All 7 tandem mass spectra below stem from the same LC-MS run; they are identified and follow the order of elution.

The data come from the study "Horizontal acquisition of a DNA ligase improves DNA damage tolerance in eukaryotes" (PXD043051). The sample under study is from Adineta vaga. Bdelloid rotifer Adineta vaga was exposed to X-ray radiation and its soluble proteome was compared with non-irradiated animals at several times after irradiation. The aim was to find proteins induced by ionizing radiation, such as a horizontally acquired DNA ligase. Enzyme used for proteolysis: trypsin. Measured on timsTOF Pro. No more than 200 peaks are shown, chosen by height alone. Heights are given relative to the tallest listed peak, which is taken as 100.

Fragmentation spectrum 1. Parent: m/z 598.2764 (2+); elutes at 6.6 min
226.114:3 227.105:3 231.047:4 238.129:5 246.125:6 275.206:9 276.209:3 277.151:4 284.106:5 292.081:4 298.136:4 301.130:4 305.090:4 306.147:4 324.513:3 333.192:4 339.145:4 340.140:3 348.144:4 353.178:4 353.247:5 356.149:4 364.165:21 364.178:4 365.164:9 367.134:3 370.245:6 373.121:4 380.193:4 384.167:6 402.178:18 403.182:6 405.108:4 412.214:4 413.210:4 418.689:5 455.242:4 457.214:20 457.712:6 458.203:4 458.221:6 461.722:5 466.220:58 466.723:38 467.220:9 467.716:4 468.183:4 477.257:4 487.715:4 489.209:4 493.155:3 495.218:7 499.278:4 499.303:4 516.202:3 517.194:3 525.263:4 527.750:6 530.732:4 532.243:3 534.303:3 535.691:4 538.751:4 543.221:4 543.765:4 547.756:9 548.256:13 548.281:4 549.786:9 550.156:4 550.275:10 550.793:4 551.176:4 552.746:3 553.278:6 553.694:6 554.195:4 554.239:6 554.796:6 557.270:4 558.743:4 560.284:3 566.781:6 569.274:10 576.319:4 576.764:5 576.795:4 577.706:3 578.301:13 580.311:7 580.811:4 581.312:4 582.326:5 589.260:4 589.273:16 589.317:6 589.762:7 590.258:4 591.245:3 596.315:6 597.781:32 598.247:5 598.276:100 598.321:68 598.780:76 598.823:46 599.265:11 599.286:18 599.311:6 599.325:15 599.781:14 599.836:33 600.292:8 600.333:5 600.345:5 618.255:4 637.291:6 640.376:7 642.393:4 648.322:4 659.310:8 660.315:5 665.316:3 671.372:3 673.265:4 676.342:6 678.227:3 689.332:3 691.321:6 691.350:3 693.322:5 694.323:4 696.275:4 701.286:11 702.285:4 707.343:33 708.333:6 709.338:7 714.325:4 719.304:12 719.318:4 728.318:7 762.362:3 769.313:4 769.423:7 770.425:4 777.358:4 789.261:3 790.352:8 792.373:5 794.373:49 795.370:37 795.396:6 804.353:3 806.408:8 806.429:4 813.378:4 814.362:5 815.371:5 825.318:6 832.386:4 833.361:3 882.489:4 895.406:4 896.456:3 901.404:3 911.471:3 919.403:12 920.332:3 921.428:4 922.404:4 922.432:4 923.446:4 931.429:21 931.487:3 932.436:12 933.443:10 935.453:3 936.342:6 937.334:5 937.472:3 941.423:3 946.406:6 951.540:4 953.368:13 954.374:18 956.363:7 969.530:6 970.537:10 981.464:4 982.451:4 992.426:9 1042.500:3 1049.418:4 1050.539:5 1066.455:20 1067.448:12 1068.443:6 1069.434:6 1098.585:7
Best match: TYHSETLC(cam)GK - 0.99
PTMs: carbamidomethylation on C8; Calculated mass: 1194.5339 Da; Error: +3.6 ppm
Marked peaks:
364.165,y3
384.167,b3-H2O
402.178,b3
403.182,b3+i
457.214,y8-H2O^2
457.712,y8-H2O^2+i
466.220,y8^2
466.723,y8^2+i
467.220,y8^2+2i
477.257,y4
487.715,b8-H2O^2
489.209,b4
538.751,y9-H2O^2
547.756,y9^2
560.284,y5-H2O
578.301,y5
589.273,precursor-H2O^2
589.762,precursor-NH3^2
590.258,a5
598.276,precursor^2
598.780,precursor^2+i
599.286,precursor^2+2i
618.255,b5
689.332,y6-H2O
701.286,b6-H2O
702.285,b6-H2O+i
707.343,y6
719.304,b6
777.358,y7-NH3
794.373,y7
795.370,y7+i
814.362,b7-H2O
815.371,b7-H2O+i
832.386,b7
931.429,y8
932.436,y8+i
933.443,y8+2i
992.426,b8

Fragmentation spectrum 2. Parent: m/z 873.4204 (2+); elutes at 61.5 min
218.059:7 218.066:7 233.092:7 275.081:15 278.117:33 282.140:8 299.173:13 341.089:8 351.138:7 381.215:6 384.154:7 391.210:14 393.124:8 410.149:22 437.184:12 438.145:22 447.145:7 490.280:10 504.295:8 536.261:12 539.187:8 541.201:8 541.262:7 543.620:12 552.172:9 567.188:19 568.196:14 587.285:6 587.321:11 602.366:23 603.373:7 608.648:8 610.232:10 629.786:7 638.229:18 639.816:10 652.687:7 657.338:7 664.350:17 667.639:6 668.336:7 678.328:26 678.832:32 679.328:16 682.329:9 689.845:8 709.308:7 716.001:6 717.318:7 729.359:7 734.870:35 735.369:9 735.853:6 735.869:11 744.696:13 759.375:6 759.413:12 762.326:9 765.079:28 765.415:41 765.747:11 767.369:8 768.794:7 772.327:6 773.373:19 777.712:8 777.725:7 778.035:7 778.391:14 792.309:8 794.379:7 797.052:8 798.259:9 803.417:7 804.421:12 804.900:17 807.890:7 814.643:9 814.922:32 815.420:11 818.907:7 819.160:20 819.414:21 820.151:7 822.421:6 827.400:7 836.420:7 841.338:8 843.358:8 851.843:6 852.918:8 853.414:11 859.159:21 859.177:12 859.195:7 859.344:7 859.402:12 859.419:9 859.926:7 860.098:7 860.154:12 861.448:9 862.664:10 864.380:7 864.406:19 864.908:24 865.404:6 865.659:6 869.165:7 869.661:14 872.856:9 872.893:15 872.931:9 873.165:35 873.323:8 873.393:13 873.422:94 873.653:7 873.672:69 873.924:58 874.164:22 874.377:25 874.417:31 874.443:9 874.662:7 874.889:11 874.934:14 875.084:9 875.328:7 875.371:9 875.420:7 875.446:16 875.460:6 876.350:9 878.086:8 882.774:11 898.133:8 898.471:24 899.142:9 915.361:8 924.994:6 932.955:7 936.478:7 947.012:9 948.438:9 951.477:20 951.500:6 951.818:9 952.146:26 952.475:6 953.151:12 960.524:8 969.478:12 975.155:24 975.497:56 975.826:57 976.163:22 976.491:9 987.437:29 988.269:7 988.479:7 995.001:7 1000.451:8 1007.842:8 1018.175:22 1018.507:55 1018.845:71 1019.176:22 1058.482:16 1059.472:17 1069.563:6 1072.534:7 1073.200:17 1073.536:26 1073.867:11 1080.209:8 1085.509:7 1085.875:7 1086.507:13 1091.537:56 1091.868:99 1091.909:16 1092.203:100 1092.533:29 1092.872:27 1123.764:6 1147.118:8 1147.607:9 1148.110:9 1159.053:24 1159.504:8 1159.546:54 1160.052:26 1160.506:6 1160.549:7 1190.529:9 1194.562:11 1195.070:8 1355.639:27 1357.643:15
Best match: YNLPVTAC(cam)YSSPAFR - 0.90
PTMs: carbamidomethylation on C8; Calculated mass: 1744.8243 Da; Error: +1.1 ppm
Marked peaks:
278.117,b2
490.280,y4
587.321,b5
664.350,y6
678.328,y12^2
678.832,y12^2+i
679.328,y12^2+2i
734.870,y13^2
735.369,y13^2+i
735.869,y13^2+2i
759.413,b7
827.400,y7
864.406,precursor-H2O^2
864.908,precursor-NH3^2
865.404,precursor-NH3^2+i
873.422,precursor^2
873.924,precursor^2+i
987.437,y8
1058.482,y9
1159.504,y10
1160.506,y10+i
1355.639,y12

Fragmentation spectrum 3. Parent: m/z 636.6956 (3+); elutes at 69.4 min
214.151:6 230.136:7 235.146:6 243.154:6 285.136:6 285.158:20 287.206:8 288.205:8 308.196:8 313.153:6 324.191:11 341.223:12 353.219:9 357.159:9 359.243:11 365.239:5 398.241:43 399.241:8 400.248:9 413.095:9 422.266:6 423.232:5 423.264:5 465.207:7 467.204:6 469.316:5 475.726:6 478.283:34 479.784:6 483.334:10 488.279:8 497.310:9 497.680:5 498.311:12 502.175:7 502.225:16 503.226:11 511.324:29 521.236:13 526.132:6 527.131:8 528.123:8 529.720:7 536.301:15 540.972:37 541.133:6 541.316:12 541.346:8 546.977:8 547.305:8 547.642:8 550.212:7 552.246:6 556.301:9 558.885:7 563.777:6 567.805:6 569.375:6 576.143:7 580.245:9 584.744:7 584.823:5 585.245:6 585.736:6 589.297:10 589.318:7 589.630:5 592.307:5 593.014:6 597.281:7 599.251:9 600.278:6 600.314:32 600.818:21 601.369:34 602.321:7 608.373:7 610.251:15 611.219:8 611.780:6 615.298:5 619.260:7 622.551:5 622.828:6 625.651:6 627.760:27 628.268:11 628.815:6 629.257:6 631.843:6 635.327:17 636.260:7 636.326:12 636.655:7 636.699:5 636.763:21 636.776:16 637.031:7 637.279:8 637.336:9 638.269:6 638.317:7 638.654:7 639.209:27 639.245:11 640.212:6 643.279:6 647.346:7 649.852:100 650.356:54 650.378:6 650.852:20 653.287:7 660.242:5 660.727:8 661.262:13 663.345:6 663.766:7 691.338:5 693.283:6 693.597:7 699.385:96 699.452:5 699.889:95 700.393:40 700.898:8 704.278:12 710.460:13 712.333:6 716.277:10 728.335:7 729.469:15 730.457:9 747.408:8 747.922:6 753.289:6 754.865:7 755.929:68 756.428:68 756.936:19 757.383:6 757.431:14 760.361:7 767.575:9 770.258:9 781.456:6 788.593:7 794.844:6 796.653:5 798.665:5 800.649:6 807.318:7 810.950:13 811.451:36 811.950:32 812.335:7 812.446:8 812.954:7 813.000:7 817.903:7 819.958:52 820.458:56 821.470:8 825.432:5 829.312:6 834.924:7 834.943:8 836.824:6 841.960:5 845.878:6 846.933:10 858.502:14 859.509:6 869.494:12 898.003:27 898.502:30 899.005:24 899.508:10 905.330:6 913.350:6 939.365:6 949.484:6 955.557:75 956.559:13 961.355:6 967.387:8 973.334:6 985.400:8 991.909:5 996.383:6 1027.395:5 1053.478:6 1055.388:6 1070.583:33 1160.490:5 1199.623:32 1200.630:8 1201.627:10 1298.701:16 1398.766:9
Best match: LGVQIVVEDPEKLEAIR - 0.99
PTMs: none; Calculated mass: 1907.0728 Da; Error: -4.1 ppm
Marked peaks:
285.158,int GVQ
288.205,y2
359.243,y3
365.239,y6^2
398.241,b4
399.241,b4+i
478.283,y8^2
488.279,y4
511.324,b5
546.977,y14^3
600.314,y10^2
600.818,y10^2+i
601.369,y5
636.699,precursor^3
637.031,precursor^3+i
649.852,y11^2
650.356,y11^2+i
650.852,y11^2+2i
699.385,y12^2
699.889,y12^2+i
700.393,y12^2+2i
700.898,y12^2+3i
729.469,y6
747.408,y13-NH3^2
755.929,y13^2
756.428,y13^2+i
756.936,y13^2+2i
757.431,y13^2+3i
810.950,b15^2
811.451,y14-NH3^2
811.950,y14-NH3^2+i
812.446,y14-NH3^2+2i
812.954,y14-NH3^2+3i
819.958,y14^2
820.458,y14^2+i
858.502,y7
859.509,y7+i
869.494,y15^2
898.003,y16^2
898.502,y16^2+i
899.005,y16^2+2i
899.508,y16^2+3i
955.557,y8
956.559,y8+i
1070.583,y9
1199.623,y10
1200.630,y10+i
1201.627,y10+2i
1298.701,y11

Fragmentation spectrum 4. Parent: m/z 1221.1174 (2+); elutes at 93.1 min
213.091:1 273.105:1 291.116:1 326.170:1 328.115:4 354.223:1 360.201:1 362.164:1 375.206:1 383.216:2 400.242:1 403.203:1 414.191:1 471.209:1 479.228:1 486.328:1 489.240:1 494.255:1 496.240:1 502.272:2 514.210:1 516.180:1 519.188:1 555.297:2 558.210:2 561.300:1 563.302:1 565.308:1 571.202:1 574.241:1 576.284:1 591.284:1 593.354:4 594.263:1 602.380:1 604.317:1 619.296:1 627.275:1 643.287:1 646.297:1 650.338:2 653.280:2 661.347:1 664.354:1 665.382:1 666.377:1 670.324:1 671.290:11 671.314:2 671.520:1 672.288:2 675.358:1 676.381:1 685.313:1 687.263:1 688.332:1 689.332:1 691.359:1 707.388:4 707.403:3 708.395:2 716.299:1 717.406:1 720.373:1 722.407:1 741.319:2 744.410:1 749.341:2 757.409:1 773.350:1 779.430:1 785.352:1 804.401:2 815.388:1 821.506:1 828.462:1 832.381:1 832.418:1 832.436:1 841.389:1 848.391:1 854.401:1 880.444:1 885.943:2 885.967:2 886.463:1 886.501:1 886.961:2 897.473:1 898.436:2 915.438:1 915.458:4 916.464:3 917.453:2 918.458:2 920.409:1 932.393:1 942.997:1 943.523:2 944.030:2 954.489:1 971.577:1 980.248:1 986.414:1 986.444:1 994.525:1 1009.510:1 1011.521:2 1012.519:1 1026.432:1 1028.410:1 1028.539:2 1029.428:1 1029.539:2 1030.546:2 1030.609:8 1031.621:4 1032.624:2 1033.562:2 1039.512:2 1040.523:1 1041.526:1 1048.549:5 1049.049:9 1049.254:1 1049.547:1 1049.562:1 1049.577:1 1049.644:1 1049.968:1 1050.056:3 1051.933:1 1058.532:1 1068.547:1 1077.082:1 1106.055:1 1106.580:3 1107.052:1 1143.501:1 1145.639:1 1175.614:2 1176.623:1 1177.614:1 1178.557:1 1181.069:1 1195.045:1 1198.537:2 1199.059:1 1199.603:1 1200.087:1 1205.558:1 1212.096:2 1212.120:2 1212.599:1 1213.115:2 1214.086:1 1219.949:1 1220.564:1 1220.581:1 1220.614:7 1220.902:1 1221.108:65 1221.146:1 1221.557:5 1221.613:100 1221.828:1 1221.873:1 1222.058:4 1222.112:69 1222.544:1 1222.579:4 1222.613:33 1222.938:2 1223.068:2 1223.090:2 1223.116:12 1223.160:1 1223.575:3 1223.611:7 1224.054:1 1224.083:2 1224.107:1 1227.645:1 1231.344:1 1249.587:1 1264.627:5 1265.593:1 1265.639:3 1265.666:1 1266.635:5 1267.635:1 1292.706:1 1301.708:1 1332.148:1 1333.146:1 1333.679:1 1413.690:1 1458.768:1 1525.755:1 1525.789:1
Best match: TEDPDLPAFYFDPLINPIAHR - 0.90
PTMs: none; Calculated mass: 2440.2063 Da; Error: +5.7 ppm
Marked peaks:
326.170,int PDL
328.115,b3-H2O
383.216,y3
479.228,int PAFY
558.210,b5
593.354,y5
643.287,a6
653.280,b6-H2O
671.290,b6
672.288,b6+i
707.388,y6
708.395,y6+i
741.319,int PAFYFD
885.967,y15^2
886.463,y15^2+i
886.961,y15^2+2i
986.444,b9
1030.609,y9
1031.621,y9+i
1032.624,y9+2i
1048.549,y18^2
1049.049,y18^2+i
1049.547,y18^2+2i
1106.055,y19^2
1145.639,y10
1212.096,precursor-H2O^2
1212.599,precursor-H2O^2+i
1221.108,precursor^2
1221.613,precursor^2+i
1292.706,y11

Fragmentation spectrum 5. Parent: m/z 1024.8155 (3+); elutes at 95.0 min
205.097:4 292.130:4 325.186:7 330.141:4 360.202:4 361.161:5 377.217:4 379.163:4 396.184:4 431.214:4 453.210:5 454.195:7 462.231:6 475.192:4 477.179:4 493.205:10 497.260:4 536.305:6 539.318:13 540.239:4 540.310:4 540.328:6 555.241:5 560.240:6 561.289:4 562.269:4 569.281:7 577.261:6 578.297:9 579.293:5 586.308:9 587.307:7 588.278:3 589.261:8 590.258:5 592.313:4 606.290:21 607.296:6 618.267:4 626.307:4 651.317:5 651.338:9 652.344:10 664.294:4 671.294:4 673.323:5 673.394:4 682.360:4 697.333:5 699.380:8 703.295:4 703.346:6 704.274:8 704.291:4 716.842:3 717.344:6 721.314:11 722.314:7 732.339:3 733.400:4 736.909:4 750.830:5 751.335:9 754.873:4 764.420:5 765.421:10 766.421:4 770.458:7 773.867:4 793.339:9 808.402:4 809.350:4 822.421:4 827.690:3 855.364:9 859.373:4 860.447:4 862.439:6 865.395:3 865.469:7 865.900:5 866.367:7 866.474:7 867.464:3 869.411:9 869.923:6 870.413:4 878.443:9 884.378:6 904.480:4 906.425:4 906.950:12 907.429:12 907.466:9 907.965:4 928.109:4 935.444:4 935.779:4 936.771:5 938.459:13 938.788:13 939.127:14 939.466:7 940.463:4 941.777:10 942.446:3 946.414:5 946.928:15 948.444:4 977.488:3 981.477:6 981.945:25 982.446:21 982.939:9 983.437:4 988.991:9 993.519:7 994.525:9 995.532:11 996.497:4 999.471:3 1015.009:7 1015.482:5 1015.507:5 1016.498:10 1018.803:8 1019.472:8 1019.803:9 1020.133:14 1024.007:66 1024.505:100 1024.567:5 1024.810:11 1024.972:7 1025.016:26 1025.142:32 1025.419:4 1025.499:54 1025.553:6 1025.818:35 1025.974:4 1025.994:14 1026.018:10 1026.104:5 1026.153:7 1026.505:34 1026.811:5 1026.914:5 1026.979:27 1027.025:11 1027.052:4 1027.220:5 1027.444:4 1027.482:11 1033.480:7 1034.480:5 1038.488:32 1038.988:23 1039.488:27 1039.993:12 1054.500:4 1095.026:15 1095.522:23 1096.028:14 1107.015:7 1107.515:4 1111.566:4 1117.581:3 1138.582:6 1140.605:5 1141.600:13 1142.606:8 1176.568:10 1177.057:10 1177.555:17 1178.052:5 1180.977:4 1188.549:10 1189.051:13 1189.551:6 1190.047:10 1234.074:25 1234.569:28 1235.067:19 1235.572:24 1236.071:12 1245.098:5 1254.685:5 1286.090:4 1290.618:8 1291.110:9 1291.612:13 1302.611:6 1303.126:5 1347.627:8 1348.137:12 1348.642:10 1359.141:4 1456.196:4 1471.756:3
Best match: YSQNIDYILAYIDYMTHLNEDHNAR - 0.90
PTMs: none; Calculated mass: 3071.4083 Da; Error: +5.3 ppm
Marked peaks:
330.141,int SQN
360.202,y3
379.163,b3
475.192,b4-H2O
493.205,b4
497.260,y4
578.297,a5
588.278,b5-H2O
589.261,b5-NH3
606.290,b5
607.296,b5+i
703.295,b6-H2O
704.291,b6-NH3
721.314,b6
722.314,b6+i
750.830,y12^2
751.335,y12^2+i
855.364,y7
866.367,b7-H2O
884.378,b7
946.414,y15^2
981.945,y16^2
982.446,y16^2+i
982.939,y16^2+2i
983.437,y16^2+3i
1018.803,precursor-H2O^3
1024.810,precursor^3
1025.142,precursor^3+i
1038.488,y17^2
1038.988,y17^2+i
1039.488,y17^2+2i
1039.993,y17^2+3i
1095.026,y18^2
1095.522,y18^2+i
1096.028,y18^2+2i
1176.568,y19^2
1188.549,y10-H2O
1189.551,y10-H2O+i
1234.074,y20^2
1234.569,y20^2+i
1235.067,y20^2+2i
1235.572,y20^2+3i
1290.618,y21^2
1291.110,y21^2+i
1291.612,y21^2+2i
1347.627,y22^2
1348.137,y22^2+i
1348.642,y22^2+2i

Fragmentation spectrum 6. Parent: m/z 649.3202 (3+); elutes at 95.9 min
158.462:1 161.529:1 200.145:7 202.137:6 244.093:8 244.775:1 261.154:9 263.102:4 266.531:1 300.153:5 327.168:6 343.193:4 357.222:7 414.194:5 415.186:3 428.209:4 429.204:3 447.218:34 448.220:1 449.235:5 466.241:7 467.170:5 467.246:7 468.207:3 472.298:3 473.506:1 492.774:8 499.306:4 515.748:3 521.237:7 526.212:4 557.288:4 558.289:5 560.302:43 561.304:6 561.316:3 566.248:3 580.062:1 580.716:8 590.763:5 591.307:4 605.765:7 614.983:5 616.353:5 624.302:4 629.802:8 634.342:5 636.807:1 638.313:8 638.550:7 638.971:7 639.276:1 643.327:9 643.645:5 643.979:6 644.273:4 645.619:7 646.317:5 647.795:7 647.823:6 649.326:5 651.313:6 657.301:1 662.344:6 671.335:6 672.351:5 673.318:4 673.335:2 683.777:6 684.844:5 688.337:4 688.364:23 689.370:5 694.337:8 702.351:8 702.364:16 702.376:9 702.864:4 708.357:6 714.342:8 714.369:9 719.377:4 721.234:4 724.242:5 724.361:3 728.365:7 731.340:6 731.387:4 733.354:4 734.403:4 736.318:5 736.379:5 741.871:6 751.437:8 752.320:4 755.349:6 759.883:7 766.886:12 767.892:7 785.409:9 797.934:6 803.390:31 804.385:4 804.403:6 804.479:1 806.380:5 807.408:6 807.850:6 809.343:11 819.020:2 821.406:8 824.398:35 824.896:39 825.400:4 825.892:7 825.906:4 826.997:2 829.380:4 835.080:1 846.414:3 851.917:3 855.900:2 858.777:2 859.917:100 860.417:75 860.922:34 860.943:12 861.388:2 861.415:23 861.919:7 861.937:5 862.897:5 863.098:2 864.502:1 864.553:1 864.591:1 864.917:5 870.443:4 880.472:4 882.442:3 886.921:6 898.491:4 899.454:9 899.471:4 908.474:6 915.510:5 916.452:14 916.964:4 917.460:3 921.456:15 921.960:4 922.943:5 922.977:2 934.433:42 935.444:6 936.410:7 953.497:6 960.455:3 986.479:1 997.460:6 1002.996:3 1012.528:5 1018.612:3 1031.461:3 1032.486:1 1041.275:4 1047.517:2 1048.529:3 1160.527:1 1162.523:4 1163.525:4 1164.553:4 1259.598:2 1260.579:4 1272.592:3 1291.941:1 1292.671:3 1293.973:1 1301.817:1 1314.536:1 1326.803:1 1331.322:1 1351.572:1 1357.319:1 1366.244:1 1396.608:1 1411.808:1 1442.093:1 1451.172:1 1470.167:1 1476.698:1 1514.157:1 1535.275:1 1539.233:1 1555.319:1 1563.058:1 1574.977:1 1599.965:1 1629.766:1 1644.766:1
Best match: NLADEIKDLMDQLGEGGK - 0.99
PTMs: none; Calculated mass: 1944.9463 Da; Error: -3.8 ppm
Marked peaks:
244.093,int DQ
261.154,y3
300.153,int LAD
414.194,b4
429.204,y5-H2O
447.218,y5
448.220,y5+i
515.748,y10-NH3^2
526.212,b5-NH3
560.302,y6
561.304,y6+i
629.802,b11^2
636.807,y12-H2O^2
638.313,b6-H2O
643.327,precursor-H2O^3
643.645,precursor-NH3^3
643.979,precursor-NH3^3+i
649.326,precursor^3
671.335,y7-NH3
688.364,y7
689.370,y7+i
702.364,y13^2
702.864,y13^2+i
741.871,b13-NH3^2
766.886,y14^2
803.390,y8
824.398,y15^2
824.896,y15^2+i
825.400,y15^2+2i
825.906,y15^2+3i
859.917,y16^2
860.417,y16^2+i
860.922,y16^2+2i
862.897,b16-H2O^2
899.454,b8
916.452,y17^2
934.433,y9
935.444,y9+i
1012.528,b9
1047.517,y10
1162.523,y11
1163.525,y11+i
1629.766,y15-H2O

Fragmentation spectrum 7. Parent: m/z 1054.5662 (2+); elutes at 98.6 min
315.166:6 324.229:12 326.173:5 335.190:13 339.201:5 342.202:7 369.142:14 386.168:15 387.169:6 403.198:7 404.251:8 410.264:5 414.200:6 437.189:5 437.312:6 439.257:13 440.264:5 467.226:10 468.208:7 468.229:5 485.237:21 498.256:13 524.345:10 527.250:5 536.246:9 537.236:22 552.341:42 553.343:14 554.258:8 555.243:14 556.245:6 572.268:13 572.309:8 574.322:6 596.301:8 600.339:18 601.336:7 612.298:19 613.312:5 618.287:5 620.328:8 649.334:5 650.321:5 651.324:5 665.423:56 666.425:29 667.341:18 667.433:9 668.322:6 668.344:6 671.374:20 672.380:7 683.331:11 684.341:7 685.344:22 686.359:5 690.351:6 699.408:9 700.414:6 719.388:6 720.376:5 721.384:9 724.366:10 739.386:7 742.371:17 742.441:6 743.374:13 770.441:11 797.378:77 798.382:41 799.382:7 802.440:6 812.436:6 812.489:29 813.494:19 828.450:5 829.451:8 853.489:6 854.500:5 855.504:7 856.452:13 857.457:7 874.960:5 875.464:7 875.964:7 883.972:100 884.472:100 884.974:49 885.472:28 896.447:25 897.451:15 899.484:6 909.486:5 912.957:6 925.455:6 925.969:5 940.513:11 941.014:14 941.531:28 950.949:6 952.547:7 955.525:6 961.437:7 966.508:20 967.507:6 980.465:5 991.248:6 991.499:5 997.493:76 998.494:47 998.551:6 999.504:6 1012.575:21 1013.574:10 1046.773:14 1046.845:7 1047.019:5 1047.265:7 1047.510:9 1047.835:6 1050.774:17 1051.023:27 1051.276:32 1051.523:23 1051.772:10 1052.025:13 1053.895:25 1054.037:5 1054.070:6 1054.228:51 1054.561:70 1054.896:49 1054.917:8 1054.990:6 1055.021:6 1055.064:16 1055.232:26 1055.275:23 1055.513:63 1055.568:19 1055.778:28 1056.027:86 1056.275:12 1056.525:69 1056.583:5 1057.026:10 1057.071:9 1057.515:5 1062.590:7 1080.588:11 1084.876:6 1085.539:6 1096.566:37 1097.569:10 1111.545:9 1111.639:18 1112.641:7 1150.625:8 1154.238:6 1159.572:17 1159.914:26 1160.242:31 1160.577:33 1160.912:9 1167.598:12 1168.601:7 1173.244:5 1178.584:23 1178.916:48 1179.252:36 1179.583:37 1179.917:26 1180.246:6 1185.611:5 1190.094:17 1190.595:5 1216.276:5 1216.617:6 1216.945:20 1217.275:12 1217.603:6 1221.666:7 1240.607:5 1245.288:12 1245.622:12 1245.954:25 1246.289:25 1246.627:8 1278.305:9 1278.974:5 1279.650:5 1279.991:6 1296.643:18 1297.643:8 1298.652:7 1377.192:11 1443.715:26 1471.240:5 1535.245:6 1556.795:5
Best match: DLLPLLFEAVTVNANYTSK - 0.99
PTMs: none; Calculated mass: 2107.1201 Da; Error: -1.1 ppm
Marked peaks:
315.166,int TVN
324.229,int LLP
335.190,y3
342.202,b3
437.312,int LLPL
439.257,b4
440.264,b4+i
498.256,y4
524.345,a5
552.341,b5
553.343,b5+i
600.339,int PLLFE
612.298,y5
665.423,b6
666.425,b6+i
667.433,b6+2i
671.374,int PLLFEA
672.380,int PLLFEA+i
683.331,y6
684.341,y6+i
797.378,y7
798.382,y7+i
799.382,y7+2i
812.489,b7
813.494,b7+i
874.960,y16-H2O^2
875.464,y16-NH3^2
875.964,y16-NH3^2+i
883.972,y16^2
884.472,y16^2+i
884.974,y16^2+2i
885.472,y16^2+3i
896.447,y8
897.451,y8+i
940.513,y17^2
941.014,y17^2+i
941.531,b8
980.465,y9-NH3
997.493,y9
998.494,y9+i
999.504,y9+2i
1012.575,b9
1013.574,b9+i
1054.561,precursor^2
1096.566,y10
1097.569,y10+i
1111.639,b10
1112.641,b10+i
1167.598,y11
1168.601,y11+i
1296.643,y12
1297.643,y12+i
1298.652,y12+2i
1443.715,y13
1556.795,y14
Probably co-isolated: QEQVSLGPQIAEGELNFGVAHIYASFNDTFVHVTDLSGK (4+), giving b3 386.168, y4 404.251, b4 485.237, b5 572.268, y6 620.328, y7 719.388, b7 742.371, y8 856.452, y9 955.525